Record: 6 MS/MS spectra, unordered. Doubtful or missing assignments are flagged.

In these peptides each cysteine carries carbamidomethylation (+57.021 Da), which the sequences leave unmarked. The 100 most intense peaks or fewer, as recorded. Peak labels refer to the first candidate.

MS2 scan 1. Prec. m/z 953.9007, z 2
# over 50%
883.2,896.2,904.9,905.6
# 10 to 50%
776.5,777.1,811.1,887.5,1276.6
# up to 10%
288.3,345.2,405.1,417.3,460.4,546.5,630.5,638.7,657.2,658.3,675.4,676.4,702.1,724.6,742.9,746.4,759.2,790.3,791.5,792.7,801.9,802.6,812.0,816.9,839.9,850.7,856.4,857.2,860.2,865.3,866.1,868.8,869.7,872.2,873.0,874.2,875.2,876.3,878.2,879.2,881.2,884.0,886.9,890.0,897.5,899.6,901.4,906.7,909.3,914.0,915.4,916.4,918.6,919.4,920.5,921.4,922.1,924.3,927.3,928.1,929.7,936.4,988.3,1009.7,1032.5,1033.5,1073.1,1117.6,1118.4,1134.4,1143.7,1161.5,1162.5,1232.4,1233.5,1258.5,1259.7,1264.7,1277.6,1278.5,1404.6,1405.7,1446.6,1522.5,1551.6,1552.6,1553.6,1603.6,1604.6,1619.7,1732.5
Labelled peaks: {"675.4": "y5", "790.3": "y6", "919.4": "y7", "1032.5": "y8", "1161.5": "y9", "1276.6": "y10", "1404.6": "y11", "1551.6": "y12", "776.5": "y12^2+", "860.2": "y13^2+", "1232.4": "b10", "811.1": "y13-H3PO4^2+", "405.1": "b4-H3PO4", "777.1": "b7-H3PO4", "904.9": "parent-H3PO4^2+", "676.4": "y5 13C", "791.5": "y6 13C", "920.5": "y7 13C", "1033.5": "y8 13C", "1162.5": "y9 13C", "1233.5": "b10 13C", "1277.6": "y10 13C", "1405.7": "y11 13C", "1552.6": "y12 13C"}
Candidate peptides:
  STS(+79.97)FKDEIEDEEELR, 90%
  S(+79.97)TSFKDEIEDEEELR, 5%

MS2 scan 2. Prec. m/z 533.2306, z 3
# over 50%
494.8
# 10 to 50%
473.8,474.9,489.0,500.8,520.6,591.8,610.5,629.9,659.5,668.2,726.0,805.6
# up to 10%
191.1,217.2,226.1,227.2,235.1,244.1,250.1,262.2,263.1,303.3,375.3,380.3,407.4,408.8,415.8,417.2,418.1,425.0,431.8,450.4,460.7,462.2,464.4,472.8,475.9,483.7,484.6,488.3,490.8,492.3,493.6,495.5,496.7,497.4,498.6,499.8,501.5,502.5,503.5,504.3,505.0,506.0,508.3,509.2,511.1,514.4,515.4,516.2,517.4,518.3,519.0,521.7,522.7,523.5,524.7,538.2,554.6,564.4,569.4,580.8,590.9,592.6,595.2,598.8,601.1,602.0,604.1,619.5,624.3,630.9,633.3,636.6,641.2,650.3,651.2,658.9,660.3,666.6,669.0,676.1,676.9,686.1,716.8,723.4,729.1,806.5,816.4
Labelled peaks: {"375.3": "y3", "723.4": "y6", "668.2": "y11^2+", "726.0": "y12^2+", "263.1": "b2", "500.8": "parent-H3PO4^3+"}
Candidate peptides:
  FDEKSS(+79.97)TGQYLDK, 50%
  FDEKS(+79.97)STGQYLDK, 30%
  FDEKSST(+79.97)GQYLDK, 15%

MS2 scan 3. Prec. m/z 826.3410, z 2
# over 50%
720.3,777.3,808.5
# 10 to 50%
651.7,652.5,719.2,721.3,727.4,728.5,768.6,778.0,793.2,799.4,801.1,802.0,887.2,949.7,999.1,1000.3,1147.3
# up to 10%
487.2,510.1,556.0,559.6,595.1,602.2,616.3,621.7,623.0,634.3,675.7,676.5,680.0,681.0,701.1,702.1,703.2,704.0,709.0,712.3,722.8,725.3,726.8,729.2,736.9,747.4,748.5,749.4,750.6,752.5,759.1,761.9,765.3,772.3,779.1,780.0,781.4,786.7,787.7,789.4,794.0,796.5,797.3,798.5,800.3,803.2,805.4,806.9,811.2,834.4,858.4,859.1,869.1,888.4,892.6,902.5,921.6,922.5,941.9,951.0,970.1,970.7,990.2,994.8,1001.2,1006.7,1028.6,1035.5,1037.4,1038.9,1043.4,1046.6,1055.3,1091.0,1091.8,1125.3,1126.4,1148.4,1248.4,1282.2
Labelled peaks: {"720.3": "y6", "887.2": "y7", "1147.3": "y9", "1248.4": "y10", "675.7": "y11^2+", "652.5": "b7", "765.3": "b8", "703.2": "y6-NH3", "902.5": "y8-H3PO4", "487.2": "b6-H2O", "747.4": "b8-H2O", "834.4": "b9-H3PO4", "1028.6": "b11-H3PO4", "777.3": "parent-H3PO4^2+", "721.3": "y6 13C", "748.5": "b8-H2O 13C", "888.4": "y7 13C", "1148.4": "y9 13C"}
Candidate peptides:
  AGSSTTFLS(+79.97)PPSS(+79.97)PR, 75%
  AGSSTTFLS(+79.97)PPS(+79.97)SPR, 20%

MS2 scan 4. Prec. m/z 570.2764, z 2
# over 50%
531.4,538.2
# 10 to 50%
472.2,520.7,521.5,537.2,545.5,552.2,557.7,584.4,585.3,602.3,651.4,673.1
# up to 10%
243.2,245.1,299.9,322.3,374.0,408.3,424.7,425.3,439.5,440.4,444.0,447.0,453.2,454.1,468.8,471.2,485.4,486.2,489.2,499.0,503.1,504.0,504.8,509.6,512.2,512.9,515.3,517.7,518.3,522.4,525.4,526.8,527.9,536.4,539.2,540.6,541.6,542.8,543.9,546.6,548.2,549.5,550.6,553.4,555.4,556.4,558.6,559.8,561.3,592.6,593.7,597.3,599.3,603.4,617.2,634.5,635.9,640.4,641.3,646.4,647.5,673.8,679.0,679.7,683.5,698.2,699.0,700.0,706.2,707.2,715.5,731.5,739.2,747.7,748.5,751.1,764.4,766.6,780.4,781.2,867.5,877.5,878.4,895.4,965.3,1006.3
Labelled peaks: {"538.2": "y4", "651.4": "y5", "764.4": "y6", "489.2": "b5", "602.3": "b6", "440.4": "y4-H3PO4", "471.2": "b5-H2O", "472.2": "b5-NH3", "584.4": "b6-H2O", "521.5": "parent-H3PO4^2+", "539.2": "y4 13C", "603.4": "b6 13C"}
Candidate peptides:
  SSSNLIPVS(+79.97)R, 99%

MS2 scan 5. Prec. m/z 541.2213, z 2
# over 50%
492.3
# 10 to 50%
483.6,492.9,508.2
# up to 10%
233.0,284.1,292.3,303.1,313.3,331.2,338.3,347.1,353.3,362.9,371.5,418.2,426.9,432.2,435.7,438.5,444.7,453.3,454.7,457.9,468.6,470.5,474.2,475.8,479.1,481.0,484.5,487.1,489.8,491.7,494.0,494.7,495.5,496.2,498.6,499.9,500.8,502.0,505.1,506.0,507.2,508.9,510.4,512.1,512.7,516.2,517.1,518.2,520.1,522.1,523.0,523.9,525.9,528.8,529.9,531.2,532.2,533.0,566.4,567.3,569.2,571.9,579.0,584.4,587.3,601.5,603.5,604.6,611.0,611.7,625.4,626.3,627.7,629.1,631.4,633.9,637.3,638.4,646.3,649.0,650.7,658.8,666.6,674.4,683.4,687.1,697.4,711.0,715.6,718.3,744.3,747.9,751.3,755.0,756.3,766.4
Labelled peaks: {"338.3": "y2", "453.3": "y3", "566.4": "y4", "637.3": "y5", "751.3": "y6", "516.2": "b4", "629.1": "b5", "347.1": "b3-H3PO4", "531.2": "b5-H3PO4", "646.3": "b6-H3PO4", "492.3": "parent-H3PO4^2+", "567.3": "y4 13C", "638.4": "y5 13C"}
Candidate peptides:
  S(+79.97)YNALDYR, 99%

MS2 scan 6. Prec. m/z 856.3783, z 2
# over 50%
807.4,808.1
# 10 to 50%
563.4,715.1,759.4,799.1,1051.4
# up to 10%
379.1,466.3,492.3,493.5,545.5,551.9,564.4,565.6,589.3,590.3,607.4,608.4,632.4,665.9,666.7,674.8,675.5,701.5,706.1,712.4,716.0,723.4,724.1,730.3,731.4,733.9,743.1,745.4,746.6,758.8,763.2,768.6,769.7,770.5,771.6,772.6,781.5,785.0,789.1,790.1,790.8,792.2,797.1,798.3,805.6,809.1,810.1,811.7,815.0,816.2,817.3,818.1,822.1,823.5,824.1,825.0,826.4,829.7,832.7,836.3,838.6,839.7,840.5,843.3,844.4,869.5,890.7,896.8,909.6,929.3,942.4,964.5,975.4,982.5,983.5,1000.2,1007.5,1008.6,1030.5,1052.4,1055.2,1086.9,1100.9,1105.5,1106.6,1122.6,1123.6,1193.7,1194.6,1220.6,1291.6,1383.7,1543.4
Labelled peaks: {"563.4": "y5", "730.3": "y6", "843.3": "y7", "942.4": "y8", "1105.5": "y9", "1220.6": "y10", "715.1": "y12^2+", "607.4": "b6", "770.5": "b7", "869.5": "b8", "982.5": "b9", "632.4": "y6-H3PO4", "712.4": "y6-H2O", "745.4": "y7-H3PO4", "1007.5": "y9-H3PO4", "1122.6": "y10-H3PO4", "1193.7": "y11-H3PO4", "665.9": "y12-H3PO4^2+", "723.4": "y13-H3PO4^2+", "1051.4": "b10-H3PO4", "807.4": "parent-H3PO4^2+", "564.4": "y5 13C", "608.4": "b6 13C", "731.4": "y6 13C", "746.6": "y7-H3PO4 13C", "771.6": "b7 13C", "983.5": "b9 13C", "1008.6": "y9-H3PO4 13C", "1052.4": "b10-H3PO4 13C", "1106.6": "y9 13C", "1123.6": "y10-H3PO4 13C", "1194.6": "y11-H3PO4 13C"}
Candidate peptides:
  APDHADYVIS(+79.97)PSFGR, 98%

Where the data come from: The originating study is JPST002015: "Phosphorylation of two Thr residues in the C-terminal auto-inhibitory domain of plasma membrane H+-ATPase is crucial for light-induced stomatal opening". Sampled organism(s): Arabidopsis thaliana. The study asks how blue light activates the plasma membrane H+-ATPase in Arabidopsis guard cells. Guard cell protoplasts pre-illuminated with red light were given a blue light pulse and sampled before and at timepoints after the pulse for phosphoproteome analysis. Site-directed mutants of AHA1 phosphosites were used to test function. Digestion enzyme: trypsin. Data were collected on LTQ Orbitrap. Fragment masses are of low resolution, good to about 0.5 m/z.